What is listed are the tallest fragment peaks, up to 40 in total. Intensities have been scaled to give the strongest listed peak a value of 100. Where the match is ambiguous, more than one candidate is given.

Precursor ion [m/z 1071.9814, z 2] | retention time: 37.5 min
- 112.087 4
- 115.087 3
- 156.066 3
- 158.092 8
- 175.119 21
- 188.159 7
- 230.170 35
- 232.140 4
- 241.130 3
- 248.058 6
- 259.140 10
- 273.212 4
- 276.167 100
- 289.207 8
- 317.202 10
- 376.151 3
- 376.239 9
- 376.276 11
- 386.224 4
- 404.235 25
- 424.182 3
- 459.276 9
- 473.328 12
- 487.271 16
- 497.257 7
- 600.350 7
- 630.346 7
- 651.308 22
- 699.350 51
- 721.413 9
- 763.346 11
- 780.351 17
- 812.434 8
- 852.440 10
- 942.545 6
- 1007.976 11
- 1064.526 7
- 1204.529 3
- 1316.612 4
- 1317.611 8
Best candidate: (tmt)-SSM(ox)PDLPGAM(ox)DEPYDTR
Est. probability: 0.90
Modifications: a TMT 6/10/11-plex tag on the N-terminus, oxidation on M3 and oxidation on M10; Formula: C86[13C]4H140N21[15N]O34S2; Monoisotopic mass: 2141.9448 Da; Precursor error: +1.6 ppm; Cleavages seen: 7 of 16; Source protein: Kynurenine--oxoglutarate transaminase 1 (Kyat1, Q8BTY1); Observed mass: 2141.948 Da; Residues the ladder does not order: M3-D5, L6-D11, P13-D15
Identified fragments:
- 112.087 4 "R-NH3 immonium"
- 115.087 3 "none"
- 156.066 3 "none"
- 158.092 8 "y1-NH3+"
- 175.119 21 "y1+"
- 188.159 7 "none"
- 230.170 35 "whole tag"
- 232.140 4 "none"
- 241.130 3 "none"
- 248.058 6 "none"
- 259.140 10 "y2-NH3+"
- 273.212 4 "none"
- 276.167 100 "y2+"
- 289.207 8 "a1+"
- 317.202 10 "b1+"
- 376.151 3 "int. PYD"
- 376.239 9 "a2+"
- 376.276 11 "none"
- 386.224 4 "b2-H2O+"
- 404.235 25 "b2+"
- 424.182 3 "none"
- 459.276 9 "none"
- 473.328 12 "none"
- 487.271 16 "b3-CH4SO+"
- 497.257 7 "none"
- 600.350 7 "none"
- 630.346 7 "none"
- 651.308 22 "y5+"
- 699.350 51 "b5-CH4SO+"
- 721.413 9 "none"
- 763.346 11 "b5+"
- 780.351 17 "y6+"
- 812.434 8 "b6-CH4SO+"
- 852.440 10 "none"
- 942.545 6 "none"
- 1007.976 11 "none"
- 1064.526 7 "none"
- 1204.529 3 "none"
- 1316.612 4 "y12-CH4SO+"
- 1317.611 8 "none"

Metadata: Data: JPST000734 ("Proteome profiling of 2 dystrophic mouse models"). The biological source of the sample is Mus musculus. The sample: strain: C57BL/6 background; material: tibialis anterior muscle; health: mixed: healthy and Duchenne muscular dystrophy models; time: 16 weeks of age; multiplexed genotypes: wild type, mdx, mdx52 (3 mice each); fraction: IEF fraction 07. Protein digestion was performed with trypsin. Instrument used: Q Exactive. Fragmentation used: HCD.